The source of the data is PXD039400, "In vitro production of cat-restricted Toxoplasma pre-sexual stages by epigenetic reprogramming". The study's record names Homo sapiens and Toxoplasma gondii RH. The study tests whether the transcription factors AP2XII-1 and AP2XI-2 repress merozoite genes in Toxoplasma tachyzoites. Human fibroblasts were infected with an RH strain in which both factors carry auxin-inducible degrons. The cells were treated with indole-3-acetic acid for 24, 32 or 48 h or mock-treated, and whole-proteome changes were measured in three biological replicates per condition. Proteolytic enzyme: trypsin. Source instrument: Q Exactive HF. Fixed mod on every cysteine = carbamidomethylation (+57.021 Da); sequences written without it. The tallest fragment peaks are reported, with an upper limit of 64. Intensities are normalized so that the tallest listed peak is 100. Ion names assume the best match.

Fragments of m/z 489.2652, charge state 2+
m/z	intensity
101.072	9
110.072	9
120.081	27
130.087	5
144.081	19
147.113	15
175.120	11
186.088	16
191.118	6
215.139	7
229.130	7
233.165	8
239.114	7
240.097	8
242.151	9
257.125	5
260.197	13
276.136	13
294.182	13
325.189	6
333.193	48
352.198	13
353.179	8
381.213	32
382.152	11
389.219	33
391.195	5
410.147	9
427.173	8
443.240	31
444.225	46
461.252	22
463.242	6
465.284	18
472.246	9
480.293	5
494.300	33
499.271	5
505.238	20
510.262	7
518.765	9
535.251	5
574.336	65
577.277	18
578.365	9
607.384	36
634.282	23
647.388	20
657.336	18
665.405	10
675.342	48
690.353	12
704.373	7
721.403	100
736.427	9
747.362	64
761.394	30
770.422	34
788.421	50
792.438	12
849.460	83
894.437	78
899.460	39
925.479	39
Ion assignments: a2 101.072, Imm-F 120.081, y1-NH3 130.087, y1 147.113, b3 186.088, a4 229.130, b4-H2O 239.114, b4 257.125, internal GAF 276.136, y2 333.193, internal FLQ 389.219, y3-H2O 443.240, y3-NH3 444.225, y3 461.252, b6-H2O 499.271, y4 574.336, y5-NH3 704.373, y5 721.403, y6 792.438, y7 849.460
Potential peptides: {"GAGAFLQWK": "secure, 99%"}
Modifications: none
Monoisotopic mass: 976.5131 Da
Share of listed intensity explained: 40%
Bonds covered: 7 of 8
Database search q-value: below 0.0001
Measured neutral mass: 976.516 Da
Apparently also in the isolation window: AFALWSER (2+), giving y1 175.120, y3 391.195, y4 577.277, y5 690.353, y6 761.394